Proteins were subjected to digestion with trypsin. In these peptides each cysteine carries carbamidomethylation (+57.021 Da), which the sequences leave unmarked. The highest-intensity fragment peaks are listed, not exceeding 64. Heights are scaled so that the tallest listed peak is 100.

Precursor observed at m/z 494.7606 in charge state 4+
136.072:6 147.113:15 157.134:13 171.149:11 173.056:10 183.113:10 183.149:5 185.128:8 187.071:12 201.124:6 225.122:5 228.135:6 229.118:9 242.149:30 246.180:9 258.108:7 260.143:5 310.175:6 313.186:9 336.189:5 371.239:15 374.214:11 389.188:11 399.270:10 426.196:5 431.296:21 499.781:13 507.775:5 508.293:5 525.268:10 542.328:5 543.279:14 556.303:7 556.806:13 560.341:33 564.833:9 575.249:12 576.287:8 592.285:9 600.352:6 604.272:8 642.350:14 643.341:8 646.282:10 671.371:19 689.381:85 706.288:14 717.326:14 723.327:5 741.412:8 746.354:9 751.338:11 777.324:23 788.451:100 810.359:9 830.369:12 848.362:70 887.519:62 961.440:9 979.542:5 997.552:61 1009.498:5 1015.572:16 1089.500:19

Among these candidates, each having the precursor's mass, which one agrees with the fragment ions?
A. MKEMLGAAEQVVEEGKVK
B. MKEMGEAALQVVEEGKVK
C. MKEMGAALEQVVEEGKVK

Answer: B (MKEMGEAALQVVEEGKVK).

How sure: very strong, 99%
Matched peaks:
788.451 → y(7)
689.381 → y(6)
848.362 → b(8)
887.519 → y(8)
997.552 → y(9)-H2O
560.341 → y(5)
242.149 → internal-LQ
777.324 → b(7)
431.296 → y(4)
671.371 → y(6)-H2O
1089.500 → b(10)
1015.572 → y(9)
147.113 → y(1)
706.288 → b(6)
499.781 → y(9)-NH3²⁺
157.134 → internal-AL-CO
187.071 → internal-GE
389.188 → b(3)
961.440 → b(9)
313.186 → internal-ALQ
246.180 → y(2)
564.833 → y(10)²⁺
229.118 → internal-VE
185.128 → internal-AL
258.108 → internal-GEA
201.124 → internal-VE-CO
228.135 → internal-QV
600.352 → y(11)²⁺
336.189 → y(6)-H2O²⁺
542.328 → y(5)-H2O
260.143 → b(2)
508.293 → y(9)²⁺